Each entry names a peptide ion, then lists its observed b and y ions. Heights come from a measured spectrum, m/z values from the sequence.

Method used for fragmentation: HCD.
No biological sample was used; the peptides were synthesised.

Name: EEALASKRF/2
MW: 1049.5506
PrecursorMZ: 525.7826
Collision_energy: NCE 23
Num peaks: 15
166.0863 2 y1
259.0925 35 b2
322.1874 9 y2
330.1296 46 b3
361.2214 11 y6 2+
396.7400 100 y7 2+
443.2431 41 b8 2+
450.2823 9 y3
461.2613 34 y8 2+
514.2507 10 b5
537.3143 62 y4
601.2828 2 b6
608.3515 100 y5
721.4355 39 y6
792.4727 52 y7

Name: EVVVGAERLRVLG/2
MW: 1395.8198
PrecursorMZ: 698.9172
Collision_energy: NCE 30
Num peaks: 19
189.1234 13 y2
229.1183 94 b2
328.1867 85 b3
357.2427 44 y6 2+
427.2551 17 b4
444.2929 10 y4
485.7932 19 y9 2+
535.3275 20 y10 2+
555.3137 100 b6
557.3770 13 y5
584.8617 29 y11 2+
604.8591 29 b11 2+
634.3959 76 y12 2+
661.4012 71 b12 2+
713.4781 21 y6
840.4574 7 b8
953.5414 87 b9
970.5792 27 y9
1069.6477 15 y10

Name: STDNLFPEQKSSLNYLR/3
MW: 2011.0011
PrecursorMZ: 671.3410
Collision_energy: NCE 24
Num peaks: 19
189.0870 14 b2
304.1139 3 b3
418.1569 6 b4
451.2664 2 y3
490.7798 3 y8 2+
531.2409 14 b5
554.8091 3 y9 2+
565.3093 4 y4
619.3304 2 y10 2+
667.8568 100 y11 2+
741.3910 84 y12 2+
765.4254 3 y6
797.9330 13 y13 2+
852.4574 6 y7
854.9545 14 y14 2+
912.4680 38 y15 2+
962.9918 1 y16 2+
980.5524 2 y8
1334.7063 2 y11

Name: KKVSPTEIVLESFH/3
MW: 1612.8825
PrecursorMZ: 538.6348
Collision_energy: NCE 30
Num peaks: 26
129.1022 7 b2 2+
156.0768 50 y1
257.1972 2 b2
303.1452 14 y2
316.6556 10 y5 2+
321.2027 5 b6 2+
356.2656 3 b3
366.1898 8 y6 2+
385.7240 32 b7 2+
390.1772 27 y3
422.7318 2 y7 2+
442.2660 42 b8 2+
443.2976 6 b4
491.8002 20 b9 2+
519.2198 50 y4
548.3422 4 b10 2+
586.3033 2 y10 2+
612.8635 1 b11 2+
632.3038 100 y5
641.3981 6 b6
731.3723 54 y6
770.4407 48 b7
844.4564 12 y7
883.5247 32 b8
973.4989 3 y8
982.5931 10 b9

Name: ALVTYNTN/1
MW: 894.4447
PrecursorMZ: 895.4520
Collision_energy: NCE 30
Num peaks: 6
185.1284 100 b2
234.1084 39 y2
284.1969 69 b3
348.1514 31 y3
385.2445 74 b4
548.3079 24 b5

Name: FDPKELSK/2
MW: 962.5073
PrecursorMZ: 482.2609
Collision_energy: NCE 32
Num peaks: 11
147.1128 10 y1
234.1448 7 y2
263.1026 17 b2
347.2289 6 y3
351.2133 100 y6 2+
408.7267 3 y7 2+
476.2715 16 y4
604.3665 18 y5
617.2930 2 b5
701.4192 55 y6
816.4462 6 y7

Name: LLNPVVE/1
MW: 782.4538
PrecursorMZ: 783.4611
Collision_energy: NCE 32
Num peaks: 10
148.0604 3 y1
227.1754 31 b2
247.1288 42 y2
341.2183 51 b3
346.1973 5 y3
438.2711 27 b4
443.2500 100 y4
537.3395 20 b5
557.2930 9 y5
636.4079 8 b6

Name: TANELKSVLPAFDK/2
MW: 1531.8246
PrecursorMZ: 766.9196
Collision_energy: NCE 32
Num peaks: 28
147.1128 20 y1
173.0921 13 b2
262.1397 33 y2
287.1350 15 b3
409.2082 27 y3
416.1776 37 b4
480.2453 9 y4
502.7924 3 y9 2+
527.3006 2 b10 2+
529.2617 13 b5
577.2980 100 y5
623.8557 2 y11 2+
657.3566 3 b6
680.8772 14 y12 2+
690.3821 22 y6
716.3958 5 y13 2+
744.3887 8 b7
789.4505 8 y7
843.4570 9 b8
876.4825 43 y8
956.5411 16 b9
1004.5775 32 y9
1117.6616 14 y10
1124.6310 4 b11
1246.7042 3 y11
1271.6995 1 b12
1360.7471 3 y12
1386.7263 2 b13

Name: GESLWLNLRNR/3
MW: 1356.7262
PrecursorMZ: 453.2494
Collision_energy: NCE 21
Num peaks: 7
187.0713 15 b2
274.1034 4 b3
336.6986 2 y5 2+
393.2407 11 y6 2+
486.2803 41 y7 2+
542.8223 16 y8 2+
586.3384 100 y9 2+

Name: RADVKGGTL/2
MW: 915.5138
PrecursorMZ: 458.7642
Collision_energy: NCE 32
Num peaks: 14
132.1019 33 y1
228.1455 6 b2
233.1496 40 y2
314.1823 23 b6 2+
342.6930 24 b7 2+
343.1725 100 b3
393.2169 46 b8 2+
442.2408 49 b4
475.2875 8 y5
570.3358 76 b5
574.3559 10 y6
627.3573 24 b6
684.3787 35 b7
785.4265 10 b8

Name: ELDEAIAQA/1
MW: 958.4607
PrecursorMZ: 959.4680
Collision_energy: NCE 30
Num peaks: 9
218.1135 14 y2
243.1339 13 b2
289.1506 9 y3
358.1609 26 b3
402.2347 6 y4
487.2035 18 b4
558.2406 100 b5
671.3246 25 b6
742.3618 12 b7

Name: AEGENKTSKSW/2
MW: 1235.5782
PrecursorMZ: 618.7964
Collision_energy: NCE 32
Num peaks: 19
201.0870 74 b2
205.0972 56 y1
258.1085 13 b3
292.1292 100 y2
420.2242 9 y3
425.7245 11 y7 2+
507.2562 19 y4
516.7515 51 b10 2+
518.7565 78 y9 2+
583.2778 31 y10 2+
608.3038 35 y5
730.3366 20 b7
736.3988 19 y6
817.3687 26 b8
850.4418 36 y7
945.4636 31 b9
979.4843 10 y8
1032.4956 12 b10
1036.5059 60 y9

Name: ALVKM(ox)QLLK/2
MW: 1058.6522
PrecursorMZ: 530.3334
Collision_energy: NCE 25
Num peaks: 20
147.1128 47 y1
185.1284 57 b2
260.1969 29 y2
284.1969 14 b3
344.1965 3 b6 2+
373.2809 6 y3
388.7386 23 y6 2+
400.7386 13 b7 2+
412.2918 2 b4
438.2728 100 y7 2+
457.2806 3 b8 2+
494.8148 26 y8 2+
501.3395 5 y4
559.3272 2 b5
648.3749 34 y5
687.3858 13 b6
776.4698 54 y6
800.4698 32 b7
875.5383 53 y7
913.5540 35 b8

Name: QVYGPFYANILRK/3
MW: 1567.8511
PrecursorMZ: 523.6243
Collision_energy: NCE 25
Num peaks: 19
147.1128 2 y1
228.1343 7 b2
303.2139 3 y2
322.2161 2 y5 2+
357.7347 4 y6 2+
416.2980 8 y3
439.2664 7 y7 2+
512.8005 5 y8 2+
529.3820 4 y4
561.3269 57 y9 2+
589.8376 91 y10 2+
643.4250 12 y5
671.3693 100 y11 2+
692.3402 3 b6
711.8801 2 b12 2+
714.4621 11 y6
720.9036 5 y12 2+
877.5254 7 y7
1024.5939 2 y8